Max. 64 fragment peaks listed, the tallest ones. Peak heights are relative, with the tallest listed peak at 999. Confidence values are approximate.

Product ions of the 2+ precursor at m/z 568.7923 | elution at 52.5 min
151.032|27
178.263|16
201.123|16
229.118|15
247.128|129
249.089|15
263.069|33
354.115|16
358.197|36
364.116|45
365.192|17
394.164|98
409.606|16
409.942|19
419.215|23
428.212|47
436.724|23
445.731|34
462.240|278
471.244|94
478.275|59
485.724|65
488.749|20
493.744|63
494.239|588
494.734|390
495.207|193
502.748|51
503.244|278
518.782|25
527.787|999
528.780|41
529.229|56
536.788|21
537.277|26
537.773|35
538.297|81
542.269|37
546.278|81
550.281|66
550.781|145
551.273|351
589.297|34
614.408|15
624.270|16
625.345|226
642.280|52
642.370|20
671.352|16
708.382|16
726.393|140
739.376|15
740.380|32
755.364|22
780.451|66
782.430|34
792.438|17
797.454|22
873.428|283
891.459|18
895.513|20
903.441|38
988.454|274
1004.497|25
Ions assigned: 247.128 y2 +DL, 394.164 y3 +M(+15.99), 495.207 y4 +T, 642.280 y5 +F, 755.364 y6 +L, 642.370 b5, 445.731 b7²⁺ +TM(+15.99), 503.244 b8²⁺ +D, 229.118 y2-H2O, 624.270 y5-H2O, 365.192 b3-NH3, 478.275 b4-NH3, 625.345 b5-NH3, 726.393 b6-NH3, 873.428 b7-NH3, 436.724 b7-H2O²⁺, 988.454 b8-NH3, 494.239 b8-H2O²⁺, 494.734 b8-NH3²⁺, 249.089 internal-TM(+15.99), 263.069 internal-M(+15.99)D, 364.116 internal-TM(+15.99)D
Interpretation: QPRLFTM(+15.99)DL
Match probability: 99%
Formula: C50H81N13O15S | Precursor error: +0.4 ppm | Share of listed intensity explained: 49% | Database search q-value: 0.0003 | Protein match: Transformation/transcription domain-associated protein (TRRAP, Q9Y4A5) | Organism: Homo sapiens | Precursor neutral mass: 1135.570 Da

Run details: Sample from Homo sapiens. HLA class I and II immunoaffinity purification (W6/32, Tü39, L243); peptides analysed in technical replicates on nanoElute-timsTOF Pro in PASEF mode with CID, or on Ultimate 3000-Orbitrap Fusion Lumos with CID/HCD, 90 min gradient. Sample conditions: extract: HLA ligand immunoaffinity purification; method: Orbitrap Fusion Lumos DDA. Proteolytic digestion was not part of the sample preparation. Peptides were fragmented with CID.